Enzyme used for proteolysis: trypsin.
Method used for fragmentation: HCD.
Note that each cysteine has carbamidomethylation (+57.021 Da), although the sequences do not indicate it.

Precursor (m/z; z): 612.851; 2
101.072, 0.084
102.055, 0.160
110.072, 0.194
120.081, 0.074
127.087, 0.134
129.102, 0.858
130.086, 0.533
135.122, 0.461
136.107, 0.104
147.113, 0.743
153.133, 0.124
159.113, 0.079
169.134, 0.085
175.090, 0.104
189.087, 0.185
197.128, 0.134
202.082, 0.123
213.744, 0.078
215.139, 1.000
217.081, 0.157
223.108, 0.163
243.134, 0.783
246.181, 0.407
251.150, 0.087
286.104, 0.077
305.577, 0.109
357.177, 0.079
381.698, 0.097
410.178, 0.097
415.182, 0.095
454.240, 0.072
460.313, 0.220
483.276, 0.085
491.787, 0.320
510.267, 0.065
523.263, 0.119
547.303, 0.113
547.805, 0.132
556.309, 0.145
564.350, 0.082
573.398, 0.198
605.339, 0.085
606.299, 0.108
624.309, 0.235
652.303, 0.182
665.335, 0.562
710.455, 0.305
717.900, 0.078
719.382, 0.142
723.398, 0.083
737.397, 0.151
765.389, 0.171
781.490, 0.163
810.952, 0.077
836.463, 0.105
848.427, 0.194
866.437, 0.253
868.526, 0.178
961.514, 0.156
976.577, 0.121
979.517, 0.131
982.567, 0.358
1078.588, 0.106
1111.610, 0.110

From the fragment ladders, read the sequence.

Precursor (2+) at m/z 612.851: neutral mass 1223.687 Da.

The y ladder begins at 19.018 (water plus a proton) and is read from the C-terminus:
y1 147.113: +128.095 = K
y2 246.181: +99.068 = V
y4 460.313: +214.132 = a mass that would fit L/I + T
y5 573.398: +113.085 = L/I
y6 710.455: +137.057 = H
y7 781.490: +71.035 = A
y8 868.526: +87.036 = S
y9 982.567: +114.041 = N
y10 1111.610: +129.043 = E
Delta (MH+ - last y): 113.08 = L/I

The b series is read from the N-terminus and starts from a proton (1.007):
b2 243.134: +242.127 = a mass that would fit E + L/I, or K + N
b3 357.177: +114.043 = N
b(n) 652.303: +295.126 = a gap, left open
b(n) 765.389: +113.086 = L/I
b(n) 866.437: +101.048 = T
b(n) 979.517: +113.080 = L/I
b(n) 1078.588: +99.071 = V
The whole peptide (MH+ - H2O) lies 128.10 above the last b ion, matching K

The peptide matched here is LENSAHLTIVK; its mass is calculated as 1223.687 Da. The ladders do not distinguish L from I.

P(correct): 0.99
Annotation: 147.113: y1+ +K, 246.181: y2+ +V, 460.313: y4+ +TI, 573.398: y5+ +L, 710.455: y6+ +H, 781.490: y7+ +A, 868.526: y8+ +S, 982.567: y9+ +N, 491.787: y9++, 1111.610: y10+ +E, 556.309: y10++, 243.134: b2+ +LE, 357.177: b3+ +N, 652.303: b6+ +SAH, 765.389: b7+ +L, 866.437: b8+ +T, 979.517: b9+ +I, 1078.588: b10+ +V, 129.102: y1-H2O+, 130.086: y1-NH3+, 483.276: y9-NH3++, 547.303: y10-H2O++, 848.427: b8-H2O+, 961.514: b9-H2O+, 215.139: a2+, 624.309: a6+, 737.397: a7+, 202.082: NS internal, 251.150: HL internal, 410.178: NSAH internal, 102.055: imm E, 110.072: imm H, 547.805: y10-H2O++ isotope